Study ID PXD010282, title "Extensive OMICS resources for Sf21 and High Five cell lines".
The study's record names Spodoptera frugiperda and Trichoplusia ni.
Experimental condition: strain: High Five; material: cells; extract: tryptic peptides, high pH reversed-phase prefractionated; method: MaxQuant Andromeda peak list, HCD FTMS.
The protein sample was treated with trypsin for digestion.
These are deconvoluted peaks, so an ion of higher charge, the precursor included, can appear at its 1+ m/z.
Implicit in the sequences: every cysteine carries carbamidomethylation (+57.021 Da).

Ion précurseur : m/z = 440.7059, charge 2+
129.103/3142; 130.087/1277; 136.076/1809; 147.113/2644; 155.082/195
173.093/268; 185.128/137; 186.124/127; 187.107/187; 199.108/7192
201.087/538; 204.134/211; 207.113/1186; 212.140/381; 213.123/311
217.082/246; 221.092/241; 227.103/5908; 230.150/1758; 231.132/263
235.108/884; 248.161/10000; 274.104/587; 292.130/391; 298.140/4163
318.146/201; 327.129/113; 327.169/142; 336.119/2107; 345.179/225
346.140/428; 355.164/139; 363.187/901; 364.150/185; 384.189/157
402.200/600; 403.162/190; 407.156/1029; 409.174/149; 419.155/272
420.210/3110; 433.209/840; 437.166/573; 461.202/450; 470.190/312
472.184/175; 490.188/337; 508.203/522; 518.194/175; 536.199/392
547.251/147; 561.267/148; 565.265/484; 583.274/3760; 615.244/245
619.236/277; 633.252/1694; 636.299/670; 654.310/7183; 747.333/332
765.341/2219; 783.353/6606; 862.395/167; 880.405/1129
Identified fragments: y1 147.113, y2 248.161, y3 363.187, y4 420.210, y5 583.274, y6 654.310, y7 783.353, b2 227.103, b3 298.140, b4 461.202, b6 633.252, y1-H2O 129.103, y1-NH3 130.087, y2-H2O 230.150, y2-NH3 231.132, y3-H2O 345.179, y4-H2O 402.200, y5-H2O 565.265, y6-H2O 636.299, y7-H2O 765.341, b6-H2O 615.244, a2 199.108, a4 433.209, parent 880.405, int(EA-CO) 173.093, int(EA) 201.087, int(AY-CO) 207.113, int(DT) 217.082, int(YG) 221.092, int(AY) 235.108, int(GDT) 274.104, int(AYG) 292.130, int(YGD) 336.119, int(EAY-H2O) 346.140, int(EAY) 364.150, int(AYGD) 407.156, int(YGDT) 437.166, imm. Y 136.076
Top hit: PEAYGDTK (99%)
Monoisotopic mass: 879.3974 Da
Matched intensity: 93%
Measured neutral mass: 879.397 Da
Peptide ends: one end was not made by the enzyme
Residues the ladder does not order: none